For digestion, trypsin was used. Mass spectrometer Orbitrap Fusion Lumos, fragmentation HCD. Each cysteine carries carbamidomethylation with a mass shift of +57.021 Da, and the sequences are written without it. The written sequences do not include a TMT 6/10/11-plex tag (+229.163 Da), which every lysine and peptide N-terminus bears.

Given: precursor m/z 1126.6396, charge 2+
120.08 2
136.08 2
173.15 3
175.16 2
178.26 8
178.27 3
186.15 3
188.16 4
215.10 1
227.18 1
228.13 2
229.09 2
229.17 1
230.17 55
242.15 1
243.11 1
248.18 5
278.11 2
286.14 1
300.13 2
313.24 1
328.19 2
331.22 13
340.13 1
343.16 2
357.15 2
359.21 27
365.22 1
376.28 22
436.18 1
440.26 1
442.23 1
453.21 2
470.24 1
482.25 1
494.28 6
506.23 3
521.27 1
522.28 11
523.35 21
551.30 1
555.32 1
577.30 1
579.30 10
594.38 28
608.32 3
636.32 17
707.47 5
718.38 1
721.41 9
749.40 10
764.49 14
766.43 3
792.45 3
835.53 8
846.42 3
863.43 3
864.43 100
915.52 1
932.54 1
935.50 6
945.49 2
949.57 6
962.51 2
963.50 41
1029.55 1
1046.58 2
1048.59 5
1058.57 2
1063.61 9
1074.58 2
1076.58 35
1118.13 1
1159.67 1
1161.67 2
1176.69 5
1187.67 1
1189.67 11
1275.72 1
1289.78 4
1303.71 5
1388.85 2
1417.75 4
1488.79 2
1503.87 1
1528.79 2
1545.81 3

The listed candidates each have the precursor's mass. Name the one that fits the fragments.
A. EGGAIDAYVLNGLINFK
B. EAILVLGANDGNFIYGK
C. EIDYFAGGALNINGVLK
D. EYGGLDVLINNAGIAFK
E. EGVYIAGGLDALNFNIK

EYGGLDVLINNAGIAFK, option D.

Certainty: very high, 99%
Ions assigned: 120.08 -> immonium F; 136.08 -> immonium Y; 215.10 -> int(DV); 227.18 -> int(LI); 228.13 -> int(IN); 229.09 -> int(NN); 230.17 -> intact tag; 242.15 -> int(AGI); 243.11 -> int(NAG); 278.11 -> int(YGG); 286.14 -> int(GLD); 300.13 -> int(NNA); 328.19 -> int(LDV); 331.22 -> a1; 343.16 -> int(GGLD); 357.15 -> int(NNAG); 359.21 -> b1; 376.28 -> y1; 494.28 -> a2; 522.28 -> b2; 523.35 -> y2; 551.30 -> a3; 579.30 -> b3; 594.38 -> y3; 608.32 -> a4; 636.32 -> b4; 707.47 -> y4; 721.41 -> a5; 749.40 -> b5; 764.49 -> y5; 835.53 -> y6; 846.42 -> b6-H2O; 864.43 -> b6; 932.54 -> y7-NH3; 935.50 -> a7; 945.49 -> b7-H2O; 949.57 -> y7; 963.50 -> b7; 1046.58 -> y8-NH3; 1048.59 -> a8; 1058.57 -> b8-H2O; 1063.61 -> y8; 1076.58 -> b8; 1118.13 -> p-NH3(2+); 1159.67 -> y9-NH3; 1161.67 -> a9; 1176.69 -> y9; 1189.67 -> b9; 1275.72 -> a10; 1289.78 -> y10; 1303.71 -> b10; 1388.85 -> y11; 1417.75 -> b11; 1488.79 -> b12; 1503.87 -> y12; 1528.79 -> b13-NH3; 1545.81 -> b13